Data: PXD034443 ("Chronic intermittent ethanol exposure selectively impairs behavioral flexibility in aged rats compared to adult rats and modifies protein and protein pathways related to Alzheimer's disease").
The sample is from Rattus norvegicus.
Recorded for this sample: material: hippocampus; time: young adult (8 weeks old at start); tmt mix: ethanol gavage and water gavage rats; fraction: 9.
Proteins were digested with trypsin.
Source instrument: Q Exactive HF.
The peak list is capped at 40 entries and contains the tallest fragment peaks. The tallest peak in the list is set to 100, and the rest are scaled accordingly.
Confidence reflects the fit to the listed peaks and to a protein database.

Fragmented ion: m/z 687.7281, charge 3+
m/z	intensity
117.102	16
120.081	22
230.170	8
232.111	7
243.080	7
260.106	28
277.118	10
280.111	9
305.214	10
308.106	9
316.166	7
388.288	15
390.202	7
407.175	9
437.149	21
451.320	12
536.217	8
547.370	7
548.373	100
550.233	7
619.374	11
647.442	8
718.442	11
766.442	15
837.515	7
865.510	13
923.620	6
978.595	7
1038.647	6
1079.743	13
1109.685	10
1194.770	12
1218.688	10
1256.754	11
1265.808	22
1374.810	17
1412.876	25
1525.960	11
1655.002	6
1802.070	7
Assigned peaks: 451.32 -> y1, 548.37 -> y2, 647.44 -> y3, 1079.74 -> y4, 1194.77 -> y5, 1265.81 -> y6, 1412.88 -> y7, 1525.96 -> y8, 1655.00 -> y9, 1802.07 -> y10, 260.11 -> b2, 407.18 -> b3, 536.22 -> b4, 232.11 -> a2, 277.12 -> int FE, 280.11 -> int C[Carbamidomethyl]F-CO, 308.11 -> int C[Carbamidomethyl]F, 390.20 -> int FEL, 437.15 -> int C[Carbamidomethyl]FE, 550.23 -> int C[Carbamidomethyl]FEL, 619.37 -> int ADK[TMTpro], 718.44 -> int ADK[TMTpro]V, 766.44 -> int FADK[TMTpro], 120.08 -> imm. F, 305.21 -> intact tag
Peptide call: VC[Carbamidomethyl]FELFADK[TMTpro]VPK[TMTpro]
Probability: 0.99
PTMs: carbamidomethylation on C2, a TMTpro tag on K9 and a TMTpro tag on K12 | Calculated mass: 2060.1626 Da | Mass error: -0.0 ppm | Observed mass: 2060.162 Da | Order taken from the database: V1-C2